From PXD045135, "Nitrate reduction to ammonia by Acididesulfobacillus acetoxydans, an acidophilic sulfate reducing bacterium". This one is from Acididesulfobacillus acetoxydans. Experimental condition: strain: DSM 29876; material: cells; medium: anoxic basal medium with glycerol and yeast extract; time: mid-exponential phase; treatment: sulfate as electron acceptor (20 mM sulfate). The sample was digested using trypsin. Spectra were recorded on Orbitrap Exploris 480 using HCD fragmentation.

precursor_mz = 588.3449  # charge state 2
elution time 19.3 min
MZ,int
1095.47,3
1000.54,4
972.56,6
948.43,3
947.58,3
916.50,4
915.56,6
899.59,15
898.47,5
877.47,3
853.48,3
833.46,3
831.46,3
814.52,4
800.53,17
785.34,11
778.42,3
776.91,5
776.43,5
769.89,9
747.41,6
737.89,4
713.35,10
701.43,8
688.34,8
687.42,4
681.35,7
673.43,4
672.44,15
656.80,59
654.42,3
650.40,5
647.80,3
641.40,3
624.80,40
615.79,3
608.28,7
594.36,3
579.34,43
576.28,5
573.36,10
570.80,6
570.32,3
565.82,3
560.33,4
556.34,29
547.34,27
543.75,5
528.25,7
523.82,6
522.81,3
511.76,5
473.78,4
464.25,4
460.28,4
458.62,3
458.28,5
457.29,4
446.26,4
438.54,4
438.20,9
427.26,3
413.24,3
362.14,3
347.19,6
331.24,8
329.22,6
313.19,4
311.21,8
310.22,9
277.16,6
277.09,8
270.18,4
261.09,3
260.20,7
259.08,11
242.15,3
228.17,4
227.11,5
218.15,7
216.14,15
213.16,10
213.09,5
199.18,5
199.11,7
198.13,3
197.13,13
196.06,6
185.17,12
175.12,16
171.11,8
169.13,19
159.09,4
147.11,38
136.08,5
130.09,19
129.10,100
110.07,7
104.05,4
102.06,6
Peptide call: EM[Oxidation]VKVLEALK [0.99]
Precursor mass error: +10.3 ppm; Explained intensity: 40%; Backbone bonds with an ion: 9 of 9; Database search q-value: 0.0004; Observed mass: 1174.675 Da
Peaks accounted for: {"y1-H2O": 129.10, "p-H2O++": 579.34, "y1": 147.11, "y5-NH3": 556.34, "y1-NH3": 130.09, "y7": 800.53, "y6": 672.44, "y8": 899.59, "b2-H2O": 259.08, "y5": 573.36, "b2": 277.09, "y3": 331.24, "y2": 260.20, "a1": 102.06, "y9++": 523.82, "b2-CH4SO": 213.09, "b8-H2O": 898.47, "y4": 460.28, "imm. M": 104.05, "b8": 916.50, "int. VLEA": 413.24, "y6-H2O": 654.42, "int. LEAL": 427.26}